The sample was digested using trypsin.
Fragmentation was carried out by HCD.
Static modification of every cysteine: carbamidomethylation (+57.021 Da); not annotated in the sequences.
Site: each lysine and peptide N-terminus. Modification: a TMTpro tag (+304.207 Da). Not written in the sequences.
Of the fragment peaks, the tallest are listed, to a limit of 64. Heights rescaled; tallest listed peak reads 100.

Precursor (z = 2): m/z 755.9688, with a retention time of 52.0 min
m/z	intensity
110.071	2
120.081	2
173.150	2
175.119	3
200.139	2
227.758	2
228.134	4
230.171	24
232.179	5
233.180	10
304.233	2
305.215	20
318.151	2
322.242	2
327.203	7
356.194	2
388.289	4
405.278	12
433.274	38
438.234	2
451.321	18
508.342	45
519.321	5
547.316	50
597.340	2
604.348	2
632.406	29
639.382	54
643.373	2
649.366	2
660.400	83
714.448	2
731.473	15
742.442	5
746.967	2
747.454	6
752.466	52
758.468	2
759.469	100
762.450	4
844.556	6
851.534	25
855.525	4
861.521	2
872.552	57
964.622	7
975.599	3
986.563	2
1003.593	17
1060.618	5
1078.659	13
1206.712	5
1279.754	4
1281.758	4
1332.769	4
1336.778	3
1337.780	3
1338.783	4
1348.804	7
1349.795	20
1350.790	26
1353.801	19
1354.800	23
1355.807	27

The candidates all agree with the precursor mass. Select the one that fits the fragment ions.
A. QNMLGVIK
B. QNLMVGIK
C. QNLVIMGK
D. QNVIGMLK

It is C, QNLVIMGK. b and y ions that find a matching peak: 6 for A, 8 for B, 14 for C and 8 for D.

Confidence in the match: almost certain, 99%
Peak labels:
451.321 → y1
508.342 → y2
639.382 → y3
752.466 → y4
851.534 → y5
964.622 → y6
1078.659 → y7
433.274 → b1
547.316 → b2
660.400 → b3
759.469 → b4
872.552 → b5
1003.593 → b6
1060.618 → b7
643.373 → b3-NH3
742.442 → b4-NH3
855.525 → b5-NH3
986.563 → b6-NH3
405.278 → a1
519.321 → a2
632.406 → a3
731.473 → a4
844.556 → a5
975.599 → a6
746.967 → prec-H2O++
747.454 → prec-NH3++
200.139 → internal NL-CO
228.134 → internal NL
327.203 → internal NLV
305.215 → whole tag